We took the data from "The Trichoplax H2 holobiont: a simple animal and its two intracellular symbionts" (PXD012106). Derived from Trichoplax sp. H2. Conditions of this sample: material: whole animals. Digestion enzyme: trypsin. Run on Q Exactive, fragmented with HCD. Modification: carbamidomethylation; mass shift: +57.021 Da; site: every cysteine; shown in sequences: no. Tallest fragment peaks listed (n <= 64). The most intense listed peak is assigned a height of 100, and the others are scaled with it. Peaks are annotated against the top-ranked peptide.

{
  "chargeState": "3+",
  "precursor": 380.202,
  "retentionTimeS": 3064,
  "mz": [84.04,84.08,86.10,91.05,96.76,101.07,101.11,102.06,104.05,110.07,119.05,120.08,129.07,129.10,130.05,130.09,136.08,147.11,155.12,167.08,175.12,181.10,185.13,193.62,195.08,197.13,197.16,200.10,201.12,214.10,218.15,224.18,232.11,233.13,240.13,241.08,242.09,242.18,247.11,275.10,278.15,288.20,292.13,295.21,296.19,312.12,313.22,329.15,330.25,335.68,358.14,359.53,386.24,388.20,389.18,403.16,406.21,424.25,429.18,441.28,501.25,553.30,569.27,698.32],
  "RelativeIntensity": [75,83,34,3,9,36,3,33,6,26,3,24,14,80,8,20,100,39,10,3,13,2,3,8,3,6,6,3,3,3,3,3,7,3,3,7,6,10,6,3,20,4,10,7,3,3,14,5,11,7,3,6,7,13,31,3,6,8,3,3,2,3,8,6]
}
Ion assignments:
imm. E-H2O	84.04
imm. K-NH3	84.08
imm. L/I	86.10
imm. Q	101.07
a1	101.11
imm. E	102.06
imm. M	104.05
y1-H2O	129.10
y1-NH3	130.09
imm. Y	136.08
y1	147.11
b2-H2O	224.18
b2	242.18
y2	278.15
b3-H2O	295.21
b3-NH3	296.19
b3	313.22
int AQE	329.15
y3-H2O	388.20
y3-NH3	389.18
y3	406.21
b4-NH3	424.25
b4	441.28
b5-NH3	553.30
y4	569.27
y5	698.32
Peptide: KLAQEYQMK [confident, 99%]
Mods: none; Explained intensity: 73%; Bonds covered: 7 of 8; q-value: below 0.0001; Measured neutral mass: 1137.584 Da; Residues whose order the peaks leave open: K1-L2